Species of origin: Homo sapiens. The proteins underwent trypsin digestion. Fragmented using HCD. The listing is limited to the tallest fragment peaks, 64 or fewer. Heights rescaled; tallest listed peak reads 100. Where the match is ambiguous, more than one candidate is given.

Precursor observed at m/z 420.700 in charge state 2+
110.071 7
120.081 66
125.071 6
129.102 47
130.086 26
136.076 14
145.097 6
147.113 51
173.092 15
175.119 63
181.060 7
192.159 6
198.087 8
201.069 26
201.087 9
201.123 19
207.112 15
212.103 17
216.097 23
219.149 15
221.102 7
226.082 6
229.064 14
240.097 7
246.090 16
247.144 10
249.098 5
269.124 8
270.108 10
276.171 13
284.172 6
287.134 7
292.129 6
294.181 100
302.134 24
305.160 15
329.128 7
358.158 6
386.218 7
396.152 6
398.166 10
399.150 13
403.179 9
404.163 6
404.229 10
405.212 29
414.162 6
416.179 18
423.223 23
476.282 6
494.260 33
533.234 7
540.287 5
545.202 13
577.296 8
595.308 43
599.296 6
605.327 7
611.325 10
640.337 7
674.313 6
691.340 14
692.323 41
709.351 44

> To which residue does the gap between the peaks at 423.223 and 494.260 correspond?
Gap: 71.037 | Match: alanine (A) | Residue mass: 71.037

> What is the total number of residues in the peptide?
Number of residues: 7.

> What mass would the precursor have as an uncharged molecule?
It comes to 839.385 Da, via (m/z − 1.00728) × 2.

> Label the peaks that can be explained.
147.113 [y(1)], 294.181 [y(2)], 423.223 [y(3)], 494.260 [y(4)], 595.308 [y(5)], 709.351 [y(6)], 246.090 [b(2)], 129.102 [y(1)-H2O], 130.086 [y(1)-NH3], 276.171 [y(2)-H2O], 405.212 [y(3)-H2O], 577.296 [y(5)-H2O], 691.340 [y(6)-H2O], 692.323 [y(6)-NH3], 229.064 [b(2)-NH3], 329.128 [b(3)-H2O], 145.097 [internal TA-CO], 173.092 [internal TA], 198.087 [internal NT-H2O], 201.087 [internal AE], 216.097 [internal NT], 269.124 [internal NTA-H2O], 287.134 [internal NTA], 302.134 [internal TAE], 416.179 [internal NTAE], 120.081 [imm F]

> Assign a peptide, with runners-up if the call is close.
MNTAEFK
Probability: 0.98

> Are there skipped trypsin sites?
No, none.

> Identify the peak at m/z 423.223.
The ion observed at m/z 423.223 is y(3). It represents the last 3 residues (EFK), charge 1+.